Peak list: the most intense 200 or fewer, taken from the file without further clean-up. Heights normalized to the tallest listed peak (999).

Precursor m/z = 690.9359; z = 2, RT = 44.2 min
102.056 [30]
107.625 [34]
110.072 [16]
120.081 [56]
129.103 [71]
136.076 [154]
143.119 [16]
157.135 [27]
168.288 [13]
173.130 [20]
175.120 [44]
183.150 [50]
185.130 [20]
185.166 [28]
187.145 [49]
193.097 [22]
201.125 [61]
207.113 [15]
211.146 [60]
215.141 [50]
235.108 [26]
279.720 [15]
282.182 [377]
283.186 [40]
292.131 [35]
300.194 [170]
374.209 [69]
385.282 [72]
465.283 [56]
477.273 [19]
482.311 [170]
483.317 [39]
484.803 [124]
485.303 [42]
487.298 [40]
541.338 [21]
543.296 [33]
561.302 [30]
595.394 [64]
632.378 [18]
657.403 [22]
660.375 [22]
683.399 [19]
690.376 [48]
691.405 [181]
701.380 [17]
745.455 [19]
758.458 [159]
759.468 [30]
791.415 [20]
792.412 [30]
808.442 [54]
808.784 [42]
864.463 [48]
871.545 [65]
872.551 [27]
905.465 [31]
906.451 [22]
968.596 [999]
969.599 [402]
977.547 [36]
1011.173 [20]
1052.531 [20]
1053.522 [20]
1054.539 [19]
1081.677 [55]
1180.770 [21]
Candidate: LSVIPIYIPPLR
Probability: 99%
Modifications: none
Cleavages seen: 8 of 11
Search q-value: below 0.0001
Precursor neutral mass: 1379.857 Da
Order taken from the database: L1-S2, P9-L11
Fragment matches: 968.596 [y8], 969.599 [y8 iso1], 282.182 [b3-H2O], 482.311 [y4], 300.194 [b3], 758.458 [y6], 136.076 [imm(Y)], 484.803 [y8++], 374.209 [int(PIY)], 871.545 [y7], 595.394 [y5], 201.125 [b2], 211.146 [int(IP)], 465.283 [y4-NH3], 1081.677 [y9], 183.150 [int(IP-CO)], 175.120 [y1], 485.303 [y8++ iso1], 283.186 [b3-H2O iso1], 483.317 [y4 iso1], 759.468 [y6 iso1], 872.551 [y7 iso1], 173.130 [a2]

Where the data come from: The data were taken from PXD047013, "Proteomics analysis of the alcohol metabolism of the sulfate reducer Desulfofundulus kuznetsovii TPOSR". Material from Desulfofundulus sp. TPOSR was analysed. Sample conditions: strain: TPOSR (DSM 110707); genome: GCF_011393055.1; material: cells; treatment: lactate (20 mM) as electron donor; time: mid-exponential phase. Digest: trypsin. MS/MS on Orbitrap Exploris 480, fragmentation by HCD.